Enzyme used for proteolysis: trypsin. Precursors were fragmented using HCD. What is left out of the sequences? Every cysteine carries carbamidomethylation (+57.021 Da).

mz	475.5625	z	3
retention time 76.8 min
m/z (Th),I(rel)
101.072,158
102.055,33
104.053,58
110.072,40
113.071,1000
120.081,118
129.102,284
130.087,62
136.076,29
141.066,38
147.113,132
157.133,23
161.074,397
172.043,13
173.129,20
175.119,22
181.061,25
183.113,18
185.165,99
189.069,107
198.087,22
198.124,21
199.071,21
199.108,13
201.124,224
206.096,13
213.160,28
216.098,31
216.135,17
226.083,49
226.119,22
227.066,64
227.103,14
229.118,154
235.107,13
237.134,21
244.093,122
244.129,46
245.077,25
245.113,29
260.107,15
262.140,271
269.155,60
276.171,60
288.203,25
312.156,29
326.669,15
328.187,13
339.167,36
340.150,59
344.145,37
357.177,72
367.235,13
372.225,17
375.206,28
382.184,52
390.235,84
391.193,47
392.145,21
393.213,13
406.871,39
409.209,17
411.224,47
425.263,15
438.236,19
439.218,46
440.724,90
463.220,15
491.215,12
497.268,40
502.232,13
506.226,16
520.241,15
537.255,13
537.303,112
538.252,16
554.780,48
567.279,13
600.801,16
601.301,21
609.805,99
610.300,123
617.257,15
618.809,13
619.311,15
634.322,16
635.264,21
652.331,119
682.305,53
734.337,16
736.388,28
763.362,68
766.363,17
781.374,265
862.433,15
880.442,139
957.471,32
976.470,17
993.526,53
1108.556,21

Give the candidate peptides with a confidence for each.
GMQDLVEDFKN[Deamidated]K 0.99

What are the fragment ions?
147.11  y1
262.14  y2
390.24  y3
537.30  y4
269.16  y4^2+
652.33  y5
326.67  y5^2+
781.37  y6
391.19  y6^2+
880.44  y7
440.72  y7^2+
993.53  y8
497.27  y8^2+
1108.56  y9
554.78  y9^2+
618.81  y10^2+
189.07  b2
129.10  y1-H2O
130.09  y1-NH3
244.13  y2-H2O
245.11  y2-NH3
372.23  y3-H2O
634.32  y5-H2O
763.36  y6-H2O
382.18  y6-H2O^2+
862.43  y7-H2O
609.81  y10-H2O^2+
610.30  y10-NH3^2+
161.07  a2
185.17  int LV-CO
201.12  int DL-CO
213.16  int LV
216.10  int QD-CO
227.07  int ED-H2O
229.12  int DL
244.09  int QD
245.08  int ED
260.11  int MQ
276.17  int FK
328.19  int DLV
344.15  int VED
357.18  int QDL
392.15  int EDF
491.22  int VEDF
506.23  int DFKN[Deamidated]
520.24  int EDFK
101.07  imm Q
102.06  imm E
104.05  imm M
120.08  imm F
619.31  y10^2+ isotope

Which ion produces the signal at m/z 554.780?
m/z 554.780, ion y9^2+, the last 9 residues (DLVEDFKNK), charge 2+.

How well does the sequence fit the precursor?
The expected m/z is 475.5624, making the error +0.2 ppm.

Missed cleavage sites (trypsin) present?
Yes, 1: after K10.

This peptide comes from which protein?
Keratin, type II cytoskeletal 6A (KRT6A, P02538), residues 241 to 252.